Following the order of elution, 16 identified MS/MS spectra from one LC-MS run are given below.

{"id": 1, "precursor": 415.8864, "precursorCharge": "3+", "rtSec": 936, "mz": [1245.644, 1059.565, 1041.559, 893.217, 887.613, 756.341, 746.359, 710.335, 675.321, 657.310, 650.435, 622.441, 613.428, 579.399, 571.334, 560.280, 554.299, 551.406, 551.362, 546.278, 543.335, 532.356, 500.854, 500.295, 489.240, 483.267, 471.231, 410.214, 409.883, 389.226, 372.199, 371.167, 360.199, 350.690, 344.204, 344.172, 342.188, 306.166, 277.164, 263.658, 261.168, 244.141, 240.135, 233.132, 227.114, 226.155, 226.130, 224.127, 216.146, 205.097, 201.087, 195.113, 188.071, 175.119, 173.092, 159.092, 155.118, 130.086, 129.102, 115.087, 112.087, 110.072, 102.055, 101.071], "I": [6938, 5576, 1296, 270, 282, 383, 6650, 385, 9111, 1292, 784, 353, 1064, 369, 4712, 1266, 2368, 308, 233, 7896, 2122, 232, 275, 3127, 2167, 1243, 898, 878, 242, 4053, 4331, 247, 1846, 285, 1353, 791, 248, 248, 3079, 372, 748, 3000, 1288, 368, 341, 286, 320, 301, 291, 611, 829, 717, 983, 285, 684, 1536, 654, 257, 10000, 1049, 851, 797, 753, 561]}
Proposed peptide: RSQKAEGQRW
Confidence: firm
Annotated peaks: y5 = 675.321, y4 = 546.278, parent = 1245.644, y6 = 746.359, b5 = 571.334, b3 = 372.199, b4 = 500.295, b5-H2O^2 = 277.164, b2 = 244.141, b5-NH3 = 554.299, a5 = 543.335, Imm-W = 159.092, a3 = 344.204, b9 = 1041.559, y5-H2O = 657.310, b4-NH3 = 483.267, EGQR internal = 471.231, parent-NH3^3 = 410.214, Imm-R-NH3 = 112.087, AE internal = 201.087, y2-NH3 = 344.172, Imm-E = 102.055, AE-CO internal = 173.092, y1 = 205.097, Imm-Q = 101.071, b2-NH3 = 227.114, b2-H2O = 226.130, a2 = 216.146, b6^2 = 350.690, GQR internal = 342.188, parent-H2O^3 = 409.883

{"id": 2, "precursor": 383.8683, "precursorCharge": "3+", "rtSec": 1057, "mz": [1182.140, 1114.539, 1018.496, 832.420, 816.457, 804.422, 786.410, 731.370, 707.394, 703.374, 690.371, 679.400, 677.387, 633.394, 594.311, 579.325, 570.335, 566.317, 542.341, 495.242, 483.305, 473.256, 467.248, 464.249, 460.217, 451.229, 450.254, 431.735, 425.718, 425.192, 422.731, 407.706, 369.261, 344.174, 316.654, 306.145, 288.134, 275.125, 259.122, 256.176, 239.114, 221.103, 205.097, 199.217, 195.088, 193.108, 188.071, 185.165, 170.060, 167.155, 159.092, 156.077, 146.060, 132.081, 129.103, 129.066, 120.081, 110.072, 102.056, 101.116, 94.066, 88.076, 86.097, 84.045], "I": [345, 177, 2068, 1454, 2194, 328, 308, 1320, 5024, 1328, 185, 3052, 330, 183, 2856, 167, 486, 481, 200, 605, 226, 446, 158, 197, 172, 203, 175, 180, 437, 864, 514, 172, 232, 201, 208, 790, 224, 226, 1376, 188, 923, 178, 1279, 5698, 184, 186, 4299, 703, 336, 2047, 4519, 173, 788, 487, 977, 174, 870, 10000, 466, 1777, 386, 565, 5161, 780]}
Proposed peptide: LVRNSHHTW
Confidence: firm
Annotated peaks: Imm-H = 110.072, Imm-L/I = 86.097, b6 = 707.394, Imm-W = 159.092, a6 = 679.400, y8-H2O = 1018.496, y1 = 205.097, HT internal = 239.114, y3-H2O = 425.192, y2 = 306.145, a2 = 185.165, RNSH internal = 495.242, b7^2 = 422.731, b5 = 570.335, b8^2 = 473.256, b3 = 369.261, b4 = 483.305, HH internal = 275.125, y2-H2O = 288.134, a5 = 542.341, b8-H2O^2 = 464.249, VR internal = 256.176, b6-NH3 = 690.371, HT-H2O internal = 221.103, y7-H2O^2 = 460.217

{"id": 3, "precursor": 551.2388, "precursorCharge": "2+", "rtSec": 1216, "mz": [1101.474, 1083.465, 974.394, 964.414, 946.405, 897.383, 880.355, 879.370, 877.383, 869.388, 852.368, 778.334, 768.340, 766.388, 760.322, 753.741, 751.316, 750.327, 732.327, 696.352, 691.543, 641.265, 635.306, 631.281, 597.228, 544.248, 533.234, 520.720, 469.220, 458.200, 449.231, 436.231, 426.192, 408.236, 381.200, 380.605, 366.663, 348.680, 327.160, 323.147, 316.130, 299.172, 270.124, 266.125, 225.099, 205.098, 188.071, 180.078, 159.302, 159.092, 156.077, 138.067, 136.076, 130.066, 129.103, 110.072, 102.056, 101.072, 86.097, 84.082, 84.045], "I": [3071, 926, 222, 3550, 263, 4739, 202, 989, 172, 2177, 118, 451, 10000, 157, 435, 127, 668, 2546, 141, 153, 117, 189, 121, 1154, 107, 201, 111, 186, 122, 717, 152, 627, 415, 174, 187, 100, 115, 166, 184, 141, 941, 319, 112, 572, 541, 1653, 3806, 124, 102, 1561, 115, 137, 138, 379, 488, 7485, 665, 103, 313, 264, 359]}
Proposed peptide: HSRQGSDEW
Confidence: firm
Annotated peaks: b7 = 768.340, Imm-H = 110.072, b8 = 897.383, y8 = 964.414, parent = 1101.474, b7-H2O = 750.327, a8 = 869.388, y1 = 205.098, Imm-W = 159.092, b8-H2O = 879.370, y2-H2O = 316.130, b7-NH3 = 751.316, Imm-E = 102.056, b2 = 225.099, Imm-E-H2O = 84.045, y8-H2O = 946.405, b8-NH3 = 880.355, b3 = 381.200, b6^2 = 327.160, y7 = 877.383, b6-H2O = 635.306, Imm-Q = 101.072

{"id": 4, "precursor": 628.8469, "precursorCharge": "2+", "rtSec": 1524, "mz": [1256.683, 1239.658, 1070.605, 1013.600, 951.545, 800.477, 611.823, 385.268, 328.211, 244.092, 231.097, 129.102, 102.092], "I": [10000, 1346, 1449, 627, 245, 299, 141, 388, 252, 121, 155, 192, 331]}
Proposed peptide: NEGRPRIKTW
Confidence: good
Annotated peaks: parent = 1256.683, y8 = 1013.600, y6 = 800.477, b8 = 951.545, b2 = 244.092

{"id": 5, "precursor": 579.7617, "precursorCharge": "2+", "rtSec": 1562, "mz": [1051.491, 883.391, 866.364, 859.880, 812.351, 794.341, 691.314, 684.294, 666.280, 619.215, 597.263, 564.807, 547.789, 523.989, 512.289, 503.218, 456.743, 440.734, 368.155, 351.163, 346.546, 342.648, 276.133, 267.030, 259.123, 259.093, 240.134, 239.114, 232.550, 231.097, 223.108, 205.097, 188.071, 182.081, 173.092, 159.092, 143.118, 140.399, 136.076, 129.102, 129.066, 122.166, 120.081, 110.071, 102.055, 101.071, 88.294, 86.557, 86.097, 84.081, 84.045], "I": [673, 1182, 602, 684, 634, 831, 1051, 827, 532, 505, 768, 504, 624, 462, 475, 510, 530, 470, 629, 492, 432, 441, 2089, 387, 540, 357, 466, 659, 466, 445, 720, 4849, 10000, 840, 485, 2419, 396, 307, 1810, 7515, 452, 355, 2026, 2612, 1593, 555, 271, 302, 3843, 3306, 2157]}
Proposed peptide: TEHTQSQAAW
Confidence: firm
Annotated peaks: y1 = 205.097, Imm-H = 110.071, Imm-W = 159.092, Imm-E-H2O = 84.045, y2 = 276.133, Imm-E = 102.055, b8 = 883.391, b7-H2O = 794.341, b6 = 684.294, b5 = 597.263, b7 = 812.351, b3 = 368.155, b8-NH3 = 866.364, Imm-Q = 101.071, b6-H2O = 666.280, b2 = 231.097, b6^2 = 342.648

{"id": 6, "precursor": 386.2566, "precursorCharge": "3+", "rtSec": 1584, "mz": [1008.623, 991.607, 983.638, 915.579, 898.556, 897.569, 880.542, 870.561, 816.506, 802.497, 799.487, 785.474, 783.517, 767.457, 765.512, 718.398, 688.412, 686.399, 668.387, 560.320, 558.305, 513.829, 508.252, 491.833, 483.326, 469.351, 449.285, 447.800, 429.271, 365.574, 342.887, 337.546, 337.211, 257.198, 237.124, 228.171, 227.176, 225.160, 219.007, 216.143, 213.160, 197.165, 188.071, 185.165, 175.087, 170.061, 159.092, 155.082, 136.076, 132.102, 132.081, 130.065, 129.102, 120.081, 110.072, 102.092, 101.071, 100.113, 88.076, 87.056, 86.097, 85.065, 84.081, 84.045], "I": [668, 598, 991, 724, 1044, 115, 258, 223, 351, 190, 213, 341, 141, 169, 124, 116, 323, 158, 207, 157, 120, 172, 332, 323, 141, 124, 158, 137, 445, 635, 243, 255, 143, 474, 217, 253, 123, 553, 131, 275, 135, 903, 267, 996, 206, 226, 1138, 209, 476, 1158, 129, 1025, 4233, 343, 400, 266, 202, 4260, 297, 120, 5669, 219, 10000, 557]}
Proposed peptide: KLVKKKWNL
Confidence: firm
Annotated peaks: Imm-K-NH3 = 84.081, Imm-L/I = 86.097, y1 = 132.102, Imm-W = 159.092, y7-NH3 = 898.556, y7 = 915.579, b2-NH3 = 225.160, y6 = 816.506, y5 = 688.412, y6-NH3 = 799.487, y4 = 560.320, b7-NH3^2 = 447.800, b4 = 469.351, Imm-N = 87.056

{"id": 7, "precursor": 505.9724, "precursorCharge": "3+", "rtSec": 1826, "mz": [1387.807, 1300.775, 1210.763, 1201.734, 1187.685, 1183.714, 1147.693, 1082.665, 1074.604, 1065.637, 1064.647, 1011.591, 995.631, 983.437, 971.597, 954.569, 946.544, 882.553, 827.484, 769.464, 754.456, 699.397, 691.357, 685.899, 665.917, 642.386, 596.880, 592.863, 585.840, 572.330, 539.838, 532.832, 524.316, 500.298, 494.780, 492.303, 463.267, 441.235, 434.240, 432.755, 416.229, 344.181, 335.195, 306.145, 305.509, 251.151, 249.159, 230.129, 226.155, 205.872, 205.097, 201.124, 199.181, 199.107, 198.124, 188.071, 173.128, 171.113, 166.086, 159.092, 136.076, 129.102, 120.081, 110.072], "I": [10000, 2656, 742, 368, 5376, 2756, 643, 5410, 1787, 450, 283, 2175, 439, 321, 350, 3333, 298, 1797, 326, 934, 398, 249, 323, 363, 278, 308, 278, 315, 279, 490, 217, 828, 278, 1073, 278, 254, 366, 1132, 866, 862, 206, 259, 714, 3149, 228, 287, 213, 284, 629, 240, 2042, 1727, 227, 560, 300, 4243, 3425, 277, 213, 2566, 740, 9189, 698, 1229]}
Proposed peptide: KSILQERVKKTW
Confidence: firm
Annotated peaks: y11 = 1387.807, b9 = 1082.665, y9 = 1187.685, SI-CO internal = 173.128, b8 = 954.569, y2 = 306.145, y10 = 1300.775, Imm-W = 159.092, y1 = 205.097, y8 = 1074.604, SI internal = 201.124, parent-NH3^3 = 500.298, y3 = 434.240, b9-H2O^2 = 532.832, b10 = 1210.763, b2-NH3 = 199.107, b9-NH3 = 1065.637, y11-NH3^2 = 685.899, b2-H2O = 198.124, y7 = 946.544, b9-H2O = 1064.647, y9-NH3^2 = 585.840, b10-H2O^2 = 596.880, b6 = 699.397, y3-H2O = 416.229

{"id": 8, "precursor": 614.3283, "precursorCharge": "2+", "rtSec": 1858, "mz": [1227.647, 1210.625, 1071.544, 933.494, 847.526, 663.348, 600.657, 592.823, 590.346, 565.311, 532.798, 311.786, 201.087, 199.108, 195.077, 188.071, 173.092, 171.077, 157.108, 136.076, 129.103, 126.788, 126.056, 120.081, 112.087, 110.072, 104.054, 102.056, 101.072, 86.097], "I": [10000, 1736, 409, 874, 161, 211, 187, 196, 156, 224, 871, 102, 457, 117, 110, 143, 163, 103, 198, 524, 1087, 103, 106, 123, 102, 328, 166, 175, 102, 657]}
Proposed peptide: RTIYENRIY
Confidence: good
Annotated peaks: parent = 1227.647, b7 = 933.494, Imm-L/I = 86.097, Imm-Y = 136.076, y8 = 1071.544, y4 = 565.311, b5 = 663.348, Imm-E = 102.056, Imm-R-NH3 = 112.087

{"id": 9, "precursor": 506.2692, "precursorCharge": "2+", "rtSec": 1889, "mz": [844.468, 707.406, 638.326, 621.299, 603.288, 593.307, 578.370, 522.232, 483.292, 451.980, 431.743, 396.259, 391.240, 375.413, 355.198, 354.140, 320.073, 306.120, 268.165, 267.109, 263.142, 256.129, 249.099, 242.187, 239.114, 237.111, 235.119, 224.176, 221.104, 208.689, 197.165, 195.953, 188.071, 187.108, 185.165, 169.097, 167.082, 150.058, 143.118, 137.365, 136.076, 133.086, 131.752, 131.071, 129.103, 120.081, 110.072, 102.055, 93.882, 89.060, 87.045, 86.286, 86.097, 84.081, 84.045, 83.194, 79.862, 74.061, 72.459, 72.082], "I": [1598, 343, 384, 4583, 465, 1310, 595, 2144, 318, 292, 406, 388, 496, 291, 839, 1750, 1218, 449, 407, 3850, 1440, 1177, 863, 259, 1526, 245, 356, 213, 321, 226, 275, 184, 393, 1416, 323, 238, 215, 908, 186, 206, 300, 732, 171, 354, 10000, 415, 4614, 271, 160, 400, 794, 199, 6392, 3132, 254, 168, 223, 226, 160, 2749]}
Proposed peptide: HESPAVKLM
Confidence: firm
Annotated peaks: Imm-L/I = 86.097, Imm-H = 110.072, b6 = 621.299, b2 = 267.109, Imm-K-NH3 = 84.081, Imm-V = 72.082, b5 = 522.232, b3 = 354.140, b8-H2O = 844.468, a2 = 239.114, y2 = 263.142, a6 = 593.307, SPA internal = 256.129, y1 = 150.058, b2-H2O = 249.099, SPAV internal = 355.198, y3 = 391.240, b6-H2O = 603.288, PAV internal = 268.165, b8^2 = 431.743, PAVK internal = 396.259, Imm-E = 102.055, KL internal = 242.187, Imm-E-H2O = 84.045, PA internal = 169.097

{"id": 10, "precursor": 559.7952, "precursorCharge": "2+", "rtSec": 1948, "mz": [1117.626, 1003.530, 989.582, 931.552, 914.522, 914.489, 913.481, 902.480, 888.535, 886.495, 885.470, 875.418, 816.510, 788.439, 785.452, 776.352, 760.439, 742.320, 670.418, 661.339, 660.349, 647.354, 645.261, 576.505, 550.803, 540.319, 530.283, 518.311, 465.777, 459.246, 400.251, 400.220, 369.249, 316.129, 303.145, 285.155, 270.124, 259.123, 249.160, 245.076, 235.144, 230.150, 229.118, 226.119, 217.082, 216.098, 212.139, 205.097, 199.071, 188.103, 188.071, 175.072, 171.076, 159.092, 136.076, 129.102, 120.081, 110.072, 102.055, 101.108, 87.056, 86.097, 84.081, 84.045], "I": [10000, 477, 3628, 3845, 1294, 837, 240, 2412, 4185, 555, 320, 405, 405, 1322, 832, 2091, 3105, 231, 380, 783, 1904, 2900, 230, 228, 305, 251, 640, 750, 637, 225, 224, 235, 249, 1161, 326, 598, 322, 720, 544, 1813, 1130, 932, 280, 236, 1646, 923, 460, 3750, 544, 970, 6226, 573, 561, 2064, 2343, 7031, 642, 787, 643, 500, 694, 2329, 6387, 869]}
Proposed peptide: KTKAQLDEW
Confidence: good
Annotated peaks: Imm-K-NH3 = 84.081, y1 = 205.097, Imm-L/I = 86.097, Imm-W = 159.092, y2-H2O = 316.129, b2 = 230.150, Imm-E-H2O = 84.045, b8 = 914.489, b7 = 785.452, Imm-E = 102.055, a8 = 886.495, a1 = 101.108, b2-H2O = 212.139, b5-NH3 = 540.319
Another precursor seems to contribute: NTNKGRELW (2+, m/z 559.29): b2 = 216.098, y5 = 660.349, y6 = 788.439, y7 = 902.480, b8 = 913.481, y8 = 1003.530

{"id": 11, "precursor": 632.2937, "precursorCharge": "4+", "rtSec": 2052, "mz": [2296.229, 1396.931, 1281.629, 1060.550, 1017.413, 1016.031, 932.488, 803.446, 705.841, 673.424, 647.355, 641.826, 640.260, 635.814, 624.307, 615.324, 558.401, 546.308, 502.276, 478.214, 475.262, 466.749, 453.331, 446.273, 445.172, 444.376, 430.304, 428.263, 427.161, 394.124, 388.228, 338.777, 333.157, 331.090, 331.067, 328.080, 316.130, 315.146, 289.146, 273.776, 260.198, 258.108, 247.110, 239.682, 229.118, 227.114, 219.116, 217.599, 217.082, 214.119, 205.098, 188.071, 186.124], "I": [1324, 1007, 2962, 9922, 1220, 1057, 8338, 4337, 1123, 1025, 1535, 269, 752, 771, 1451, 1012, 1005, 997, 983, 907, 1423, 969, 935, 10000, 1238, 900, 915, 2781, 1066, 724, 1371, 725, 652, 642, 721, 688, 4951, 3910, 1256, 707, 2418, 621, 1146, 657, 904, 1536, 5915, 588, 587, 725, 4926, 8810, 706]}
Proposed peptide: M[+15.9949]VNNGHSFNVEYDDSQDKAVLK
Confidence: good
Annotated peaks: a2 = 219.116, y11 = 1281.629, y2 = 260.198, b9 = 1017.413, b2 = 247.110, y12^2 = 705.841, y6 = 673.424, y5 = 558.401, y9^2 = 502.276, y4 = 430.304, a3 = 333.157
Another precursor seems to contribute: KSKAMTGVEQW (2+, m/z 632.82): y1 = 205.098, b5 = 546.308, b6 = 647.355, b8 = 803.446, b9 = 932.488, b10 = 1060.550

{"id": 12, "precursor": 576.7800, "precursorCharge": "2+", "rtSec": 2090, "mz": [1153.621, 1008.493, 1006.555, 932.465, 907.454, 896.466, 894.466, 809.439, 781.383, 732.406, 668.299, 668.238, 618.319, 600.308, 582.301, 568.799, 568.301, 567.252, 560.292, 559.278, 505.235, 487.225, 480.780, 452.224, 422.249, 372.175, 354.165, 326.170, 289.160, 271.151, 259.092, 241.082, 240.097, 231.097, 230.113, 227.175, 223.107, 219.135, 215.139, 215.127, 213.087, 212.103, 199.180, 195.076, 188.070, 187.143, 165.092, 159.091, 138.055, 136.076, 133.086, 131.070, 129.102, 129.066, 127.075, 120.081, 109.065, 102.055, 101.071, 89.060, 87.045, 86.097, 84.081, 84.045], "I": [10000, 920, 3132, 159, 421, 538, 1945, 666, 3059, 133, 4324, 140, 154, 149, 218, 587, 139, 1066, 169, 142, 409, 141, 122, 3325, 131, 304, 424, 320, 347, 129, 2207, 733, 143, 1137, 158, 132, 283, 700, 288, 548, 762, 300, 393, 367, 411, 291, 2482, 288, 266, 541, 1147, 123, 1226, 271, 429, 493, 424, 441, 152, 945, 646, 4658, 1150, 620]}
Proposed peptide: EELLTDNRY
Confidence: firm
Annotated peaks: Imm-L/I = 86.097, y5 = 668.299, y3 = 452.224, y6 = 781.383, b2 = 259.092, y7 = 894.466, a2 = 231.097, y4 = 567.252, b2-H2O = 241.082, Imm-E-H2O = 84.045, Imm-Y = 136.076, a1 = 102.055, b3-H2O = 354.165, LL-CO internal = 199.180, b3 = 372.175, LT-CO internal = 187.143, LT internal = 215.139, TDNR internal = 487.225, b5-H2O = 568.301, LL internal = 227.175, NR internal = 271.151

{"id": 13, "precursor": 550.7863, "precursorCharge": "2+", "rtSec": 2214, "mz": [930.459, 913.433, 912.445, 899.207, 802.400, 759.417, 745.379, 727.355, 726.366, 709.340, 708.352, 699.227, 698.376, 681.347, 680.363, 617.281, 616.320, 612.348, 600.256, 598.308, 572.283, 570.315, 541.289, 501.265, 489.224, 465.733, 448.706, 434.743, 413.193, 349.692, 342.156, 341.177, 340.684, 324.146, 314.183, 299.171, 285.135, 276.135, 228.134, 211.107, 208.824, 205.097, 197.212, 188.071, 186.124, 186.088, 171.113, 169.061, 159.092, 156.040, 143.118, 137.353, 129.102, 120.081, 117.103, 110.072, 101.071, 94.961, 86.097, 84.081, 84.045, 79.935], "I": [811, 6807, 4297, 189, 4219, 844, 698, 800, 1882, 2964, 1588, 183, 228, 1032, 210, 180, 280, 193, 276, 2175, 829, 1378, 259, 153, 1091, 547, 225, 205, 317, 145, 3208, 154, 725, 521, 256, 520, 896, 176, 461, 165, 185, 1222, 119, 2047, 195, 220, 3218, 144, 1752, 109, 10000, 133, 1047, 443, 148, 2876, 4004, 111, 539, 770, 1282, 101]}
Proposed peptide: AVQGKQFHW
Confidence: firm
Annotated peaks: a2 = 143.118, y7-NH3 = 913.433, y6 = 802.400, Imm-Q = 101.071, b2 = 171.113, y2 = 342.156, Imm-H = 110.072, Imm-W = 159.092, Imm-Q-NH3 = 84.045, y1 = 205.097, y3 = 489.224, FH internal = 285.135, b7 = 759.417, y7 = 930.459, Imm-K-NH3 = 84.081, y5 = 745.379, y7^2 = 465.733, y2-H2O = 324.146, b3 = 299.171, VQ internal = 228.134, Imm-F = 120.081, QFH internal = 413.193, y4-NH3 = 600.256, KQFH internal = 541.289, QGK internal = 314.183, QG internal = 186.088, GK internal = 186.124, b6 = 612.348, y4 = 617.281, QF internal = 276.135

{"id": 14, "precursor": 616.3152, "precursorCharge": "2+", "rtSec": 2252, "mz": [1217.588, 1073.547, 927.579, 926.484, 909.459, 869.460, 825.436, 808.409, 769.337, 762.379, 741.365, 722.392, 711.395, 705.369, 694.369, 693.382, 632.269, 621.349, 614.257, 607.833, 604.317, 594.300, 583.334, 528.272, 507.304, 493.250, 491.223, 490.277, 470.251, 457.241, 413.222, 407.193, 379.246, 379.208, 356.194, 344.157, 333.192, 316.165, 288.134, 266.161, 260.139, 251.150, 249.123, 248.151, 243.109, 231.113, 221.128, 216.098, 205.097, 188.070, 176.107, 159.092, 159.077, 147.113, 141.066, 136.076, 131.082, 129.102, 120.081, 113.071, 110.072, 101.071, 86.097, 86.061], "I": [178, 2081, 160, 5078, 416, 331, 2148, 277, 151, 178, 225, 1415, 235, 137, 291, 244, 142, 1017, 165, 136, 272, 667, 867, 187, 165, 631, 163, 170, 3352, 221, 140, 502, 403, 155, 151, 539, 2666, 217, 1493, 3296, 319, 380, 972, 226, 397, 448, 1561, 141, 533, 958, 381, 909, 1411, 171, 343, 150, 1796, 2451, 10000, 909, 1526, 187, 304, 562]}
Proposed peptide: GTFTNQIHKW
Confidence: firm
Annotated peaks: Imm-F = 120.081, y7 = 926.484, y3 = 470.251, HK internal = 266.161, y2 = 333.192, y6 = 825.436, y8 = 1073.547, a2 = 131.082, TF-CO internal = 221.128, Imm-H = 110.072, b3-H2O = 288.134, b2 = 159.077, TF internal = 249.123, Imm-W = 159.092, y4 = 583.334, NQIH internal = 493.250, TNQ internal = 344.157, y1 = 205.097, b4 = 407.193, TF-H2O internal = 231.113, y7-NH3 = 909.459, IHK internal = 379.246, NQ internal = 243.109, IH internal = 251.150, b2-H2O = 141.066, Imm-L/I = 86.097, y5-NH3 = 694.369, y6-NH3 = 808.409, y5 = 711.395, TNQI internal = 457.241, y2-NH3 = 316.165, y8-H2O^2 = 528.272, Imm-Q = 101.071, b7 = 762.379, QIHK internal = 507.304, FTNQ internal = 491.223, QIH internal = 379.208, NQI internal = 356.194, b6-NH3 = 632.269, TN internal = 216.098, y6^2 = 413.222

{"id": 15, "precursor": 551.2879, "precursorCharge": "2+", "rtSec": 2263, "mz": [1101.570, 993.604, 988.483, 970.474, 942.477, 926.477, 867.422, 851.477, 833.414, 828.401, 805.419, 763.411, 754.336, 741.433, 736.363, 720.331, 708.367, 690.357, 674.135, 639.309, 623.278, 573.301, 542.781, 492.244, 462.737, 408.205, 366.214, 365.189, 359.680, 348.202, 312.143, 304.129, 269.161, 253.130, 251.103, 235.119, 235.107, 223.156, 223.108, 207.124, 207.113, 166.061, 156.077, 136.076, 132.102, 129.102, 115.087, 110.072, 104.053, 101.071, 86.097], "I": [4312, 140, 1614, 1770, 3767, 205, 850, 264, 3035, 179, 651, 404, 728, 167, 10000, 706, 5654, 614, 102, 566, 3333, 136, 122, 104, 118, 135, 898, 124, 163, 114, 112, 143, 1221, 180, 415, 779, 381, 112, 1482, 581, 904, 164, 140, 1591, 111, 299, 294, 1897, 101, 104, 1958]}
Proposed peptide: SYTRDLPHI
Confidence: firm
Annotated peaks: b6 = 736.363, a6 = 708.367, parent = 1101.570, a8 = 942.477, b5 = 623.278, b7 = 833.414, Imm-L/I = 86.097, Imm-H = 110.072, b8 = 970.474, Imm-Y = 136.076, a2 = 223.108, y2 = 269.161, y3 = 366.214, PH internal = 235.119, a7 = 805.419, PH-CO internal = 207.124, b2 = 251.103, y7 = 851.477, b6-H2O^2 = 359.680, b7-H2O^2 = 408.205, y3-H2O = 348.202, b5^2 = 312.143, y1 = 132.102

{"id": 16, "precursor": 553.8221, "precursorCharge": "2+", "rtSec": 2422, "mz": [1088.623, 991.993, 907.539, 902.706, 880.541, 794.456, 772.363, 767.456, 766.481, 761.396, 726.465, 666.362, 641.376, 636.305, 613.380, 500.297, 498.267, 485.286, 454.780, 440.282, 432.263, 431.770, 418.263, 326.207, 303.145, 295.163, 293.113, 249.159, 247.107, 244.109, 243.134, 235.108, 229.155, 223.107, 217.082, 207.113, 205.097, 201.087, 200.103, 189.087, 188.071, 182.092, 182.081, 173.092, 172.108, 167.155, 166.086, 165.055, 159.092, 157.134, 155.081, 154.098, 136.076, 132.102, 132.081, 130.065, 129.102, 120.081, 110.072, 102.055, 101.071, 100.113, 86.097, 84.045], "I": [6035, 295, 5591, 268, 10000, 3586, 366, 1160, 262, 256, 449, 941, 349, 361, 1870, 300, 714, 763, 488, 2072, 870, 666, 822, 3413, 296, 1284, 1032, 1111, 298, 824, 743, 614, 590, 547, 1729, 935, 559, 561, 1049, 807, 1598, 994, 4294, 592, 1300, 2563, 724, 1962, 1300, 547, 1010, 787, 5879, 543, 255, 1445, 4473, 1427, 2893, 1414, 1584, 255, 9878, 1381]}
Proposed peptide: QALKKGWLY
Confidence: firm
Annotated peaks: Imm-L/I = 86.097, Imm-Y = 136.076, y7 = 907.539, y1 = 182.081, y6 = 794.456, a1 = 101.071, Imm-Q-NH3 = 84.045, Imm-W = 159.092, a2 = 172.108, y2 = 295.163, b2 = 200.103, b2-H2O = 182.092, y5 = 666.362, KGWL internal = 485.286, KKGW internal = 500.297

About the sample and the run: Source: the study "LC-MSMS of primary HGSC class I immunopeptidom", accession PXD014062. The biological material was derived from Homo sapiens. Experimental condition: material: ovarian tumor tissue; clinical group: high-grade serous ovarian carcinoma; extract: MHC class I immunoprecipitated peptides (W6/32). The peptides went into the measurement without being digested by a protease. Acquisition was done on Q Exactive HF.